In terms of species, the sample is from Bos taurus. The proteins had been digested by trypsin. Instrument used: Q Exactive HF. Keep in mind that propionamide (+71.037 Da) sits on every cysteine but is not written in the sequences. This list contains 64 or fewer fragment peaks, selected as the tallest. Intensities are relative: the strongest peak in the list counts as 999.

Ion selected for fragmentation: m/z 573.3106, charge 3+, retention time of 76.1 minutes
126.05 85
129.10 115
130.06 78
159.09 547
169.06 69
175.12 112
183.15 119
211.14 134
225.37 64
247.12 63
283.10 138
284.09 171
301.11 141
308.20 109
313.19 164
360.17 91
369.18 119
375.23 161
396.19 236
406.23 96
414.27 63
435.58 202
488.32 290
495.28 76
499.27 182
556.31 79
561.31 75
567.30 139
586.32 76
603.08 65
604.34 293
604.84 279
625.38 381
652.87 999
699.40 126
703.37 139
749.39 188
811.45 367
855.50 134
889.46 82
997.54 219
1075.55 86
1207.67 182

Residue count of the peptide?
14 amino acid residues.

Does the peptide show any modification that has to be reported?
No, nothing to report.

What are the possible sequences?
- QGDLPPLWWHIVTR	0.99

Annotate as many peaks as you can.
ion	m/z
y10^2	652.87
Imm-W	159.09
y5	625.38
y6	811.45
y9^2	604.34
y4	488.32
b4-H2O	396.19
y7	997.54
y7^2	499.27
y9	1207.67
b3-NH3	284.09
y5^2	313.19
y3	375.23
b3	301.11
b7-H2O	703.37
precursor-H2O^3	567.30
b3-H2O	283.10
internal LP	211.14
internal LP-CO	183.15
y1	175.12
internal LPP	308.20
y6^2	406.23
b9-H2O	1075.55
b8-H2O	889.46
b2-NH3	169.06